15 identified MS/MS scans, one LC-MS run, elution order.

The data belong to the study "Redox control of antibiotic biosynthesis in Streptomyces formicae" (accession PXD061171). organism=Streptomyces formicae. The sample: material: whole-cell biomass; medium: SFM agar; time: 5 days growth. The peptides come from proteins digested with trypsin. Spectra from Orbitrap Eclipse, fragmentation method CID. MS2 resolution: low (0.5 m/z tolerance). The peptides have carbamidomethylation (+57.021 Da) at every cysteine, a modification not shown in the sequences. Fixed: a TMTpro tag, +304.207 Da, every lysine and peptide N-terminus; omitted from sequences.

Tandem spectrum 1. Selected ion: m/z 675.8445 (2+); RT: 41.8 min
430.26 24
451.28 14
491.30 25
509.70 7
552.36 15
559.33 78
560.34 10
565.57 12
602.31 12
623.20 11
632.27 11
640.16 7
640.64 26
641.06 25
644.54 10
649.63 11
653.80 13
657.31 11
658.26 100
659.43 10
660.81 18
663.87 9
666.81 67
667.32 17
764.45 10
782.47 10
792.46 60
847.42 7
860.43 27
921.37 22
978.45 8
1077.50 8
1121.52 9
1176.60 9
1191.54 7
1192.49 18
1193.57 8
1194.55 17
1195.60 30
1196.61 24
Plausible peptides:
1) ADADDEGVVR, probability 0.99
Molecular formula: C49[13C]7H92N14[15N]2O22
Precursor mass error: -0.2 ppm
Backbone bonds with an ion: 6 of 9
Species: Streptomyces formicae
Ions assigned: y5 = 559.33, prec-H2O 2+ = 666.81, b5 = 792.46, y8 = 860.43, b2 = 491.30, y4 = 430.26, b6 = 921.37, y6-NH3 = 657.31, y5 13C = 560.34, b9 = 1176.60, b8 = 1077.50, b7 = 978.45

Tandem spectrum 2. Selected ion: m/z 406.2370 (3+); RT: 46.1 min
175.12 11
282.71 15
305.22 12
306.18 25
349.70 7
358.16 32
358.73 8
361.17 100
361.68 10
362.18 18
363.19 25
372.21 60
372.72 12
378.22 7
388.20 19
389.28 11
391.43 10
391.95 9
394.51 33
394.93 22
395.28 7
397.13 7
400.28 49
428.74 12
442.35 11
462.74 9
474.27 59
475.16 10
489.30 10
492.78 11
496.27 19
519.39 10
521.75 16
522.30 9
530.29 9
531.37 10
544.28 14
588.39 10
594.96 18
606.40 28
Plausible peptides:
1) LTSHIADR, probability 0.99
Molecular formula: C46[13C]7H90N14[15N]2O16
Precursor mass error: -0.4 ppm
Backbone bonds with an ion: 5 of 7
Species: Streptomyces formicae
Ions assigned: y3 = 361.17, b4 2+ = 372.21, y4 = 474.27, b3 = 606.40, y5 2+ = 306.18, b7 2+ = 521.75, b5 2+ = 428.74, y1 = 175.12, y4 13C = 475.16, b3-H2O = 588.39, b2 = 519.39, y6 2+ = 349.70

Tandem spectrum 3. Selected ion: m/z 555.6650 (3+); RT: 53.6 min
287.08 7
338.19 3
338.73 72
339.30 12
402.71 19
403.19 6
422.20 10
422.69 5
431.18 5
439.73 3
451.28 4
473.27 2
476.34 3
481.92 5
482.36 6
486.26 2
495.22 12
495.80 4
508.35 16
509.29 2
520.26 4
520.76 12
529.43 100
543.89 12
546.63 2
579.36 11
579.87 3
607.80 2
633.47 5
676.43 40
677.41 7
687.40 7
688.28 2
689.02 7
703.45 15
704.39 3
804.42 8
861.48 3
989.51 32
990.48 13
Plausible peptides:
1) VAEVTGQPAGK, probability 0.99
Molecular formula: C61[13C]14H127N15[15N]4O22
Precursor mass error: -1.3 ppm
Backbone bonds with an ion: 5 of 10
Species: Streptomyces formicae
Ions assigned: y4 2+ = 338.73, y4 = 676.43, b7 = 989.51, y5 2+ or b5 2+ = 402.71, y2 = 508.35, b4 = 703.45, b7 13C = 990.48, b7 2+ = 495.22, b8 2+ = 543.89, y3 = 579.36, b6-H2O 2+ or y6-H2O 2+ = 422.20, y4 13C = 677.41, y7 2+ = 481.92, y1 = 451.28, b4 13C = 704.39, b7-H2O 2+ = 486.26, y2 13C = 509.29

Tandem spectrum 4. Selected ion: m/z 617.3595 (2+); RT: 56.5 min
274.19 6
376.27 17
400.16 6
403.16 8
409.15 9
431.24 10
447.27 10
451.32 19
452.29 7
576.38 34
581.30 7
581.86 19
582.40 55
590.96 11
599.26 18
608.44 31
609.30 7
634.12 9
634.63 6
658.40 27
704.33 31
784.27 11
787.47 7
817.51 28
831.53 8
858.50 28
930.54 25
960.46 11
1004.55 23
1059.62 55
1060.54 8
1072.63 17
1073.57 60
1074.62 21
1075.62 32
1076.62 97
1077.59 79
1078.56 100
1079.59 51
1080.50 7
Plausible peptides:
1) AAEQILER, probability 0.99
Molecular formula: C47[13C]7H93N13[15N]2O17
Precursor mass error: -0.4 ppm
Backbone bonds with an ion: 7 of 7
Species: Streptomyces formicae
Ions assigned: b7 = 1059.62, b3 = 576.38, b4 = 704.33, prec-H2O 2+ = 608.44, y7 = 858.50, b5 = 817.51, y5 = 658.40, b6 = 930.54, b1 = 376.27, b2 = 447.27, b7 13C = 1060.54, y6 = 787.47, y3-NH3 = 400.16

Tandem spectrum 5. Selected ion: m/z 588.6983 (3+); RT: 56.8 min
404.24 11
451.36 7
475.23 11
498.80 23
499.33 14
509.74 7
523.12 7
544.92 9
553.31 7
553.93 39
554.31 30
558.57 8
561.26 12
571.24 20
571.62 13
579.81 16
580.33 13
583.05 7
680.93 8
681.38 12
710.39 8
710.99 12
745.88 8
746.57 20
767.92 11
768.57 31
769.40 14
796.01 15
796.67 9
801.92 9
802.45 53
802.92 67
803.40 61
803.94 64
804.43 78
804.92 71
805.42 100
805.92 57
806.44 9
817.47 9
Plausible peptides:
1) VCKPGGIVAVR, probability 0.90
Molecular formula: C66[13C]14H140N18[15N]4O19S
Precursor mass error: -0.4 ppm
Backbone bonds with an ion: 4 of 10
Species: Streptomyces formicae
Ions assigned: y8 = 768.57, b3 2+ = 498.80, y8 13C = 769.40, y10 2+ = 681.38, b1 = 404.24, b8 2+ = 710.39, b9 2+ = 745.88, prec-H2O 3+ = 583.05

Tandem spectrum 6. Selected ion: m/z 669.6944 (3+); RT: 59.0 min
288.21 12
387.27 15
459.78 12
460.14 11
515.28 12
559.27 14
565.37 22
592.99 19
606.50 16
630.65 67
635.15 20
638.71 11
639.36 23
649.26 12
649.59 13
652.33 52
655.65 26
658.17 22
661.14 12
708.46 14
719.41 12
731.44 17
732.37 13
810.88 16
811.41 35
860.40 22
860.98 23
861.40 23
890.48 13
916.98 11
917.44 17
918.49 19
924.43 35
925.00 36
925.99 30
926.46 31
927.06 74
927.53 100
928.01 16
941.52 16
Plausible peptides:
1) TEAIQATQETDGAVLR, probability 0.90
Molecular formula: C78[13C]7H144N22[15N]2O31
Precursor mass error: +0.4 ppm
Backbone bonds with an ion: 8 of 15
Species: Streptomyces formicae
Ions assigned: y8 or b14 2+ = 860.40, b8-H2O 2+ = 565.37, b6 = 918.49, b15 2+ = 917.44, y7 = 731.44, b13 2+ = 810.88, b3 = 606.50, y3 = 387.27, y5 = 515.28, b4 = 719.41, y2 = 288.21

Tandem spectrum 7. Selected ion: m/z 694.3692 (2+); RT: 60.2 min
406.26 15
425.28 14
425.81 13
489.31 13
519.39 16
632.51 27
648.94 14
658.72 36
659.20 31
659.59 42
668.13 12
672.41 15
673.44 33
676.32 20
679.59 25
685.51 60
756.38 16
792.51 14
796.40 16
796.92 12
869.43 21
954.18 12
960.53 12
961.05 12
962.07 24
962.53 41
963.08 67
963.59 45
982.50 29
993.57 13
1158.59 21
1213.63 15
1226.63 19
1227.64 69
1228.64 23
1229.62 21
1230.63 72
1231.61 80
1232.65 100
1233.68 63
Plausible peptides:
1) TLLCGGSYGR, probability 0.90
Molecular formula: C53[13C]7H99N15[15N]2O18S
Precursor mass error: -0.8 ppm
Backbone bonds with an ion: 6 of 9
Species: Streptomyces formicae
Ions assigned: prec-H2O 2+ = 685.51, y9 = 982.50, b3 = 632.51, y8 = 869.43, y7 = 756.38, b2 = 519.39, b1 = 406.26, b9 = 1213.63, b4 = 792.51, b7 = 993.57

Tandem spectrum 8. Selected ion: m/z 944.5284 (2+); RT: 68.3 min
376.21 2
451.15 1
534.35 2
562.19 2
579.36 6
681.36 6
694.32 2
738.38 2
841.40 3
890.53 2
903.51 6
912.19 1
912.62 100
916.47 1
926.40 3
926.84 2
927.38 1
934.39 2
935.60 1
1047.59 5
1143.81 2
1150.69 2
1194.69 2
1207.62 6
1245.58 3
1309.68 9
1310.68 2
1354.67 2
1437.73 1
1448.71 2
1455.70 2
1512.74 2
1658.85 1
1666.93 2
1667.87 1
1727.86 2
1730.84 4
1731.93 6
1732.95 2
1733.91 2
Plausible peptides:
1) AGTFGPVIM(ox)DQK, probability 0.99
Molecular formula: C72[13C]14H140N16[15N]4O24S
Precursor mass error: +0.1 ppm
Backbone bonds with an ion: 7 of 11
Species: Streptomyces formicae
Ions assigned: b10 = 1309.68, y2 = 579.36, y8 = 1207.62, b4 = 681.36, b8 = 1047.59, y4 = 841.40, b5 = 738.38, y11 = 1512.74, b3 = 534.35, y9 = 1354.67, b10 13C = 1310.68, y3 = 694.32, y2-NH3 = 562.19, b1 = 376.21, b9 = 1194.69, b7-H2O = 916.47

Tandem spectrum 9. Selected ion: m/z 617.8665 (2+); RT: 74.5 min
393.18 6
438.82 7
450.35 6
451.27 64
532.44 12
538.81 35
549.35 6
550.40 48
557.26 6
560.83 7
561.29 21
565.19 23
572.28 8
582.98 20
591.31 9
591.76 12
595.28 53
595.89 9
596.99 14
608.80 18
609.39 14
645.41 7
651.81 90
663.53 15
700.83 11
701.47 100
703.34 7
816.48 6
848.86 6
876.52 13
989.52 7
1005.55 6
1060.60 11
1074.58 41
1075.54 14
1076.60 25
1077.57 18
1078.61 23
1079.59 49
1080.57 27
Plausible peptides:
1) NIICALAR, probability 0.90
Molecular formula: C47[13C]7H96N14[15N]2O14S
Precursor mass error: -0.3 ppm
Backbone bonds with an ion: 6 of 7
Ions assigned: prec-H2O 2+ = 608.80, b5 = 876.52, b2 = 532.44, b7 = 1060.60, y5-H2O = 572.28, b3 = 645.41, y6 = 703.34, b6 = 989.52, y7 = 816.48

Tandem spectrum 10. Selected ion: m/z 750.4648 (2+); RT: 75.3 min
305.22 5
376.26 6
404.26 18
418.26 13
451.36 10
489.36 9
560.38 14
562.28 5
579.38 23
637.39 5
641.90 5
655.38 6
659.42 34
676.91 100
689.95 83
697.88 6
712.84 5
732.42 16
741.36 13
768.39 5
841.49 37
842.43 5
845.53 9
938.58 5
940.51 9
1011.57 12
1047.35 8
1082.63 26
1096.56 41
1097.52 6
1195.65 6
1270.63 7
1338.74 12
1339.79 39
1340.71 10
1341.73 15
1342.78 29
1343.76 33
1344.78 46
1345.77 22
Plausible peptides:
1) VGTAVLGVRPGLG, probability 0.99
Molecular formula: C61[13C]7H119N17[15N]2O18
Precursor mass error: -0.4 ppm
Backbone bonds with an ion: 6 of 12
Species: Streptomyces formicae
Ions assigned: y12 = 1096.56, b9 2+ = 579.38, b1 = 404.26, b5 = 732.42, prec-H2O 2+ = 741.36, b6 = 845.53, y12 13C = 1097.52, y7 = 655.38, a1 = 376.26, y8 = 768.39, b12 2+ = 712.84, y7-H2O = 637.39, y10 = 938.58, b3 = 562.28

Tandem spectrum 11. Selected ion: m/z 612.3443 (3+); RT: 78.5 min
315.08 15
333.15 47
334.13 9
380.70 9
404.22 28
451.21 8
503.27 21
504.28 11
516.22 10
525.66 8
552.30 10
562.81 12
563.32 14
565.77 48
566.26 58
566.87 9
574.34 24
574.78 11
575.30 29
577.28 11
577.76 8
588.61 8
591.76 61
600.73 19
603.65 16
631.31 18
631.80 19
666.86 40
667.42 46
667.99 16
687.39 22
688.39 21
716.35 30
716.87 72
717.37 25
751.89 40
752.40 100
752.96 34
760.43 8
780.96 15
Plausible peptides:
1) DAVAVSDSVLAVAGTR, probability 0.90
Molecular formula: C72[13C]7H136N20[15N]2O27
Precursor mass error: -0.6 ppm
Backbone bonds with an ion: 6 of 15
Species: Streptomyces formicae
Ions assigned: b13 2+ = 752.40, b12 2+ = 716.87, b9-H2O 2+ = 565.77, y3 = 333.15, b11 2+ = 666.86, b9 2+ = 575.30, y4 = 404.22, y6 = 574.34, y7 = 687.39, y5 = 503.27, b10 2+ = 631.80, b8-H2O 2+ = 516.22, b5 = 760.43

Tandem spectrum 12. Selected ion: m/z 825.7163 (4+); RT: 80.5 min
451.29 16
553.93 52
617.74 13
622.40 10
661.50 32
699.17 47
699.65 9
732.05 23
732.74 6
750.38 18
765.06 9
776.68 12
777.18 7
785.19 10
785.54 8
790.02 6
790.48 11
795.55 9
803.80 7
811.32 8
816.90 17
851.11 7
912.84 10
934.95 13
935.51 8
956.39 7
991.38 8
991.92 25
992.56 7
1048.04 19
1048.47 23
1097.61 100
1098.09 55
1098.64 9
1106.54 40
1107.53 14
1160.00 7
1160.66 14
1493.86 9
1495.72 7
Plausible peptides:
1) VTVRPSIGYAQQTYIIVPCVGAGNK, probability 0.90
Molecular formula: C136[13C]14H245N35[15N]4O41S
Precursor mass error: +0.1 ppm
Backbone bonds with an ion: 8 of 24
Species: Streptomyces formicae
Ions assigned: b17 2+ = 1097.61, y8 2+ = 553.93, y8 = 1106.54, b15 2+ = 991.92, b16 2+ = 1048.47, y5 = 750.38, y1 = 451.29, y8 13C = 1107.53, b14 2+ = 934.95, y3 = 622.40, y14 2+ = 912.84

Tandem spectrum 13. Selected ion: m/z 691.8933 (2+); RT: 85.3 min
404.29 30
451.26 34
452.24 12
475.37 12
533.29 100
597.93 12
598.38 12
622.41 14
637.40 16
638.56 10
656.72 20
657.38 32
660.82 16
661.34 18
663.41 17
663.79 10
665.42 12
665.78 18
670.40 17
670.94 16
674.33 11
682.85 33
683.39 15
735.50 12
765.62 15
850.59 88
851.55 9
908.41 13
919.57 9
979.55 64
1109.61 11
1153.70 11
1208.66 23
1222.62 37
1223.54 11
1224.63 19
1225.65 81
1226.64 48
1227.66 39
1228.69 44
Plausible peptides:
1) VAFLDCVVR, probability 0.99
Molecular formula: C56[13C]7H104N14[15N]2O16S
Precursor mass error: +0.6 ppm
Backbone bonds with an ion: 7 of 8
Species: Streptomyces formicae
Ions assigned: y4 = 533.29, b5 = 850.59, y8 = 979.55, prec-H2O 2+ = 682.85, b1 = 404.29, b8 = 1208.66, b3 = 622.41, y7 = 908.41, b2 = 475.37, b4 = 735.50, b7 = 1109.61, b5 13C = 851.55

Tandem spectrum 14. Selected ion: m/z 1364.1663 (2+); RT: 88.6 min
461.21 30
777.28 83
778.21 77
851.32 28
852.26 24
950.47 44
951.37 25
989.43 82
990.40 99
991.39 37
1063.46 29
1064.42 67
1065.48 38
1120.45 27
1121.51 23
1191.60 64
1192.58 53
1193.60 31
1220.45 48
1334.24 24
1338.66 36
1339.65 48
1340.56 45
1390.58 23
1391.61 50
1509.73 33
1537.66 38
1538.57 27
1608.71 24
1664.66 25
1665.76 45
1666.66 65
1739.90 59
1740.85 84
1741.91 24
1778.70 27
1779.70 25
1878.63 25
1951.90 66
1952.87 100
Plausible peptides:
1) LCSGEVLGAFGLTEPDGGSDAGGTR, probability 0.90
Molecular formula: C108[13C]7H184N30[15N]2O42S
Precursor mass error: +1.4 ppm
Backbone bonds with an ion: 9 of 24
Species: Streptomyces formicae
Ions assigned: y9 = 777.28, y11 = 989.43, b9 = 1191.60, b9 13C = 1192.58, b6 = 950.47, b10 = 1338.66, y5 = 461.21, b7 = 1063.46, b5 = 851.32, b8 = 1120.45, b6 13C = 951.37, y18 = 1664.66, b8 13C = 1121.51

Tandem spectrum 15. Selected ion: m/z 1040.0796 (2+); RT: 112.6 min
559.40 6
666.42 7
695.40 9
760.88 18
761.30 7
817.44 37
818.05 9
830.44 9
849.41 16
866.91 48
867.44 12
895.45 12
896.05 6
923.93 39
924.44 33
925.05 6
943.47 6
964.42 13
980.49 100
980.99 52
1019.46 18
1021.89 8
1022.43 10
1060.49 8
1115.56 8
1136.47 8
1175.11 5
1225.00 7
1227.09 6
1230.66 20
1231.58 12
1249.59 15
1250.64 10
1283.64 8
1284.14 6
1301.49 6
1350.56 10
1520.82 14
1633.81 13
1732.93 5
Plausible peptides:
1) ASTDDAVTALTGLIVGGLT, probability 0.90
Molecular formula: C84[13C]7H156N20[15N]2O32
Precursor mass error: +0.7 ppm
Backbone bonds with an ion: 7 of 18
Species: Streptomyces formicae
Ions assigned: b10 = 1249.59, b13 = 1520.82, b7 = 964.42, b14 = 1633.81, b11 = 1350.56, b10 13C = 1250.64, y9 = 830.44, b9 = 1136.47, y12 = 1115.56, y10 = 943.47, y6 = 559.40, b15 = 1732.93